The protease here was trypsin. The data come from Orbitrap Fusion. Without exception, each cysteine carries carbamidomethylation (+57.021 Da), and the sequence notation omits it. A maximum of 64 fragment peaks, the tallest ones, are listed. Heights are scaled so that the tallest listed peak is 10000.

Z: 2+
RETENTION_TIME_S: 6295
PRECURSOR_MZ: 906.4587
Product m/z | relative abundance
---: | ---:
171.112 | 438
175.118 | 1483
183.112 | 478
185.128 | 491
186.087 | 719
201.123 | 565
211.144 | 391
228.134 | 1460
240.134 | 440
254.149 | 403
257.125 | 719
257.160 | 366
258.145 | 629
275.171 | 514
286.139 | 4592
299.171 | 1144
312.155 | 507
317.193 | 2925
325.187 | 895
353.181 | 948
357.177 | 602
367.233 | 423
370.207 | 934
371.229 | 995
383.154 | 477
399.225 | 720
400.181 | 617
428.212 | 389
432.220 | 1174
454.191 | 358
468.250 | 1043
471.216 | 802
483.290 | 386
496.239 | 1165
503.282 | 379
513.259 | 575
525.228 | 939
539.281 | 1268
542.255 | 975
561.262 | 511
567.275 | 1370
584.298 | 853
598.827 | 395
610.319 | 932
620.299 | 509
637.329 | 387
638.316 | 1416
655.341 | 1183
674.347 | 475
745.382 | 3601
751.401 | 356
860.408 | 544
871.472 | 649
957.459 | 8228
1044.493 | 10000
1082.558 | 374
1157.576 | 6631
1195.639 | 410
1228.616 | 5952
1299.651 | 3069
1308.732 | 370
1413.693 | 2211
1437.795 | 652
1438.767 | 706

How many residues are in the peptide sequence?
18 residues in total.

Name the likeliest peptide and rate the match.
LGDLNAALSPDALEDAAR, 99%

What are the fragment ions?
b2 at 171.112 | y1 at 175.118 | internal LS-H2O at 183.112 | internal AL at 185.128 | internal NA at 186.087 | internal LS at 201.123 | internal LN at 228.134 | internal NAA at 257.125 | a3 at 258.145 | b3 at 286.139 | internal LNA at 299.171 | y3 at 317.193 | internal LNAA at 370.207 | a4 at 371.229 | b4 at 399.225 | internal GDLN at 400.181 | y4 at 432.220 | b5-NH3 at 496.239 | y5 at 561.262 | b6-NH3 at 567.275 | b6 at 584.298 | b7-H2O at 637.329 | b7-NH3 at 638.316 | b7 at 655.341 | y6 at 674.347 | y7 at 745.382 | b8-NH3 at 751.401 | y8 at 860.408 | y9 at 957.459 | y10 at 1044.493 | y11 at 1157.576 | y12 at 1228.616 | y13 at 1299.651 | y14 at 1413.693
Further peaks fit a co-eluting peptide: IREVLEMPNLIEVQK (2+), giving y2 at 275.171 | y4 at 503.282 | b7 at 871.472 | b9 at 1082.558 | b11 at 1308.732